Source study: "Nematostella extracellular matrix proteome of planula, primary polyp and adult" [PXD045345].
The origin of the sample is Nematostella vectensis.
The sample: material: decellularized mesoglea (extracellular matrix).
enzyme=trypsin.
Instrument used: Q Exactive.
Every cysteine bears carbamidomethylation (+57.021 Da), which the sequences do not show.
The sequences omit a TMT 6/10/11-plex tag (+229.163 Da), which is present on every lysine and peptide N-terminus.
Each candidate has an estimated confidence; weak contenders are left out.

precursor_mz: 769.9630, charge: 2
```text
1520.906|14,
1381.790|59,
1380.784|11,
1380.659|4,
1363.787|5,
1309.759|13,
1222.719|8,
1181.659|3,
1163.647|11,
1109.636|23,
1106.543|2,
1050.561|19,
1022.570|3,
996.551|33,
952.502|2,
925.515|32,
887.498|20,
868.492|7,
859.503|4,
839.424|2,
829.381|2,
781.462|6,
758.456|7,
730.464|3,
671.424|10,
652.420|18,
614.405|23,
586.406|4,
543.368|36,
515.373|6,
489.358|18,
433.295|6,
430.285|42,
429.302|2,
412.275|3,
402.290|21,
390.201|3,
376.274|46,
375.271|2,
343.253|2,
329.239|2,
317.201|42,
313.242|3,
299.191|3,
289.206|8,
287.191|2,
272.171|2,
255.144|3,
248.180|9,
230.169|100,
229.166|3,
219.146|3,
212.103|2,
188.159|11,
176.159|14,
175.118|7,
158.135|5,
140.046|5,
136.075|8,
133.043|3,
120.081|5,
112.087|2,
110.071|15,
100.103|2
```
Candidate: SILAGSEYLK [99%]
Modified residues: only the fixed ones
Chemical formula: C65[13C]8H121N13[15N]2O20
Calculated mass: 1537.9121 Da
Bonds covered: 9 of 9
Organism: Nematostella vectensis
Precursor neutral mass: 1537.911 Da
What each peak is:
376.274 y(1) +K
489.358 y(2) +L
652.420 y(3) +Y
781.462 y(4) +E
868.492 y(5) +S
925.515 y(6) +G
996.551 y(7) +A
1109.636 y(8) +L
1222.719 y(9) +I
317.201 b(1) +S
430.285 b(2) +I
543.368 b(3) +L
614.405 b(4) +A
671.424 b(5) +G
758.456 b(6) +S
887.498 b(7) +E
1050.561 b(8) +Y
1163.647 b(9) +L
412.275 b(2)-H2O
289.206 a(1)
402.290 a(2)
515.373 a(3)
586.406 a(4)
730.464 a(6)
859.503 a(7)
1022.570 a(8)
136.075 immonium Y
230.169 whole tag